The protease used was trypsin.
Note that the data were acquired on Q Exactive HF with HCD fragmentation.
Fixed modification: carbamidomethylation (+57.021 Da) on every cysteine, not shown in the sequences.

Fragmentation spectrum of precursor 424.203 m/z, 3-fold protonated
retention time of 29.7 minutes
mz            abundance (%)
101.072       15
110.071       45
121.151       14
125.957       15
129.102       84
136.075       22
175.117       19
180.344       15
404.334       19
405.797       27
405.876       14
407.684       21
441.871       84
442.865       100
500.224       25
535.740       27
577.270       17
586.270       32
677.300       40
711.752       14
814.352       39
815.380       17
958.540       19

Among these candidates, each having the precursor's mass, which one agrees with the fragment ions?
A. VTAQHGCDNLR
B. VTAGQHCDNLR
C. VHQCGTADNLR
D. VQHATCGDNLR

B
b and y ion matches: 5 for A, 7 for B, 2 for C and 2 for D.

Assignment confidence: near certain
Marked peaks: 175.117: y1+ +R; 677.300: y5+; 814.352: y6+ +H; 407.684: y6++; 500.224: y8++ +GQ; 535.740: y9++ +A; 586.270: y10++ +T; 577.270: b6-NH3+; 101.072: Imm-Q; 110.071: Imm-H